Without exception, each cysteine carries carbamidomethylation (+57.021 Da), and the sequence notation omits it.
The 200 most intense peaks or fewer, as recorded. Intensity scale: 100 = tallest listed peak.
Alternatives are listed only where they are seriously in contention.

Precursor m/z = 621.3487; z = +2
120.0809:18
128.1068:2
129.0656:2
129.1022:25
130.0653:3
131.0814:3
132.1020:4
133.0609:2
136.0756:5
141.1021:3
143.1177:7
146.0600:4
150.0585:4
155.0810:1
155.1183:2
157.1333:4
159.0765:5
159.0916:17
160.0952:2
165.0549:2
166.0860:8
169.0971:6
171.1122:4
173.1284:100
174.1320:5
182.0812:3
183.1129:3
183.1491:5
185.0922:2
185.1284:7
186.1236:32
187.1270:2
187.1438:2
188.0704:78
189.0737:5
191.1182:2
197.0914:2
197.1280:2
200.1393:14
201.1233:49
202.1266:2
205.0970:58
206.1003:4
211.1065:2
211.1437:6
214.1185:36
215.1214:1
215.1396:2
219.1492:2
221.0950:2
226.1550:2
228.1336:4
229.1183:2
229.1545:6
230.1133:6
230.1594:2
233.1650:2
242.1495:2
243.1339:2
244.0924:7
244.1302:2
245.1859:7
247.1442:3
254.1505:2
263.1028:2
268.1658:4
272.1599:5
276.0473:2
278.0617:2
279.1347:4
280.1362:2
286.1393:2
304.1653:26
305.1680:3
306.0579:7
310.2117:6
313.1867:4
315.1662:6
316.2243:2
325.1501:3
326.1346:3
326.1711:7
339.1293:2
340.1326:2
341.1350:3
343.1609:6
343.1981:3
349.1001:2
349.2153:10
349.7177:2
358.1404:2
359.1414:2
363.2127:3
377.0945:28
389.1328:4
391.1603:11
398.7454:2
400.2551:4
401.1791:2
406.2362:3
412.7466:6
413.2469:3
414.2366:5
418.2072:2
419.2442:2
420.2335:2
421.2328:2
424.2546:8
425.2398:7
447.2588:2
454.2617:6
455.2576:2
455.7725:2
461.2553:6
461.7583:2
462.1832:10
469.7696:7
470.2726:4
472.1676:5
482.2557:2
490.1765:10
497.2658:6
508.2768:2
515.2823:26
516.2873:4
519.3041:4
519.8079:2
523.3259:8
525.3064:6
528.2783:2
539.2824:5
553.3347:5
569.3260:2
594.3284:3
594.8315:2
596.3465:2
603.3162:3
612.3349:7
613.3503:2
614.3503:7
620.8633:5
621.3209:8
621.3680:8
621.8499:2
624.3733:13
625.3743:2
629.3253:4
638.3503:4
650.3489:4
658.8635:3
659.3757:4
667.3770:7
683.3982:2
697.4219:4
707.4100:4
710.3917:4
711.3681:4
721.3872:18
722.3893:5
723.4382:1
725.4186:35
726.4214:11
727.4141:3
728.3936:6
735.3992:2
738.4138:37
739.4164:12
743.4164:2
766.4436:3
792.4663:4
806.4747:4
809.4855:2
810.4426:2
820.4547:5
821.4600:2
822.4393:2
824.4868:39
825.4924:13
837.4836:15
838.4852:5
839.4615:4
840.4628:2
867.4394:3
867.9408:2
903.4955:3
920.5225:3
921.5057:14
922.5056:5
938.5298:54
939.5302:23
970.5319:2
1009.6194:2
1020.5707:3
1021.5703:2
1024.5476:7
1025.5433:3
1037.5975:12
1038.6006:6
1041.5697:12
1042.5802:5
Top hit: TVAKDPIVNVW (confident)
Calculated monoisotopic mass: 1240.6816 Da
Backbone bonds with an ion: 9 of 10
Taxon: Homo sapiens
Measured neutral mass: 1240.683 Da
Matched peaks: 205.10 is y1, 304.17 is y2, 418.21 is y3, 727.41 is y6, 970.53 is y8, 1041.57 is y9, 201.12 is b2, 272.16 is b3, 400.26 is b4, 515.28 is b5, 612.33 is b6, 725.42 is b7, 363.21 is b7²⁺, 824.49 is b8, 412.75 is b8²⁺, 938.53 is b9, 469.77 is b9²⁺, 1037.60 is b10, 519.30 is b10²⁺, 401.18 is y3-NH3, 710.39 is y6-NH3, 1024.55 is y9-NH3, 183.11 is b2-H2O, 254.15 is b3-H2O, 594.33 is b6-H2O, 707.41 is b7-H2O, 806.47 is b8-H2O, 920.52 is b9-H2O, 921.51 is b9-NH3, 461.26 is b9-NH3²⁺, 1020.57 is b10-NH3, 173.13 is a2, 697.42 is a7, 143.12 is VA-CO internal, 171.11 is VA internal, 183.15 is PI-CO internal, 186.12 is VN-CO internal, 200.14 is AK internal, 211.14 is PI internal, 214.12 is VN internal, 244.13 is KD internal, 310.21 is PIV internal, 313.19 is VNV internal, 315.17 is AKD internal, 326.17 is DPI internal, 414.24 is VAKD internal, 424.25 is PIVN internal, 425.24 is DPIV internal, 523.33 is PIVNV internal, 159.09 is W immonium, 160.10 is W immonium isotope, 174.13 is a2 isotope, 187.13 is VN-CO internal isotope, 202.13 is b2 isotope, 206.10 is y1 isotope, 215.12 is VN internal isotope, 305.17 is y2 isotope, 413.25 is b8²⁺ isotope, 461.76 is b9-NH3²⁺ isotope, 470.27 is b9²⁺ isotope, 516.29 is b5 isotope, 519.81 is b10²⁺ isotope, 726.42 is b7 isotope, 825.49 is b8 isotope, 922.51 is b9-NH3 isotope, 939.53 is b9 isotope, 1021.57 is b10-NH3 isotope, 1025.54 is y9-NH3 isotope, 1038.60 is b10 isotope, 1042.58 is y9 isotope

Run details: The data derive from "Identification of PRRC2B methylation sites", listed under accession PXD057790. Sample organism: Homo sapiens. The study asks whether arginines in the RG-rich regions of the human RNA-binding protein PRRC2B are methylated. HA-tagged PRRC2B was immunoprecipitated from transfected HEK 293T cells, digested with chymotrypsin and analysed by LC-MS/MS to map methylated arginines. Conditions of this sample: strain: HEK 293T; extract: chymotrypsin digest. The digestion used chymotrypsin. Fragment spectra were generated by HCD and measured on Q Exactive.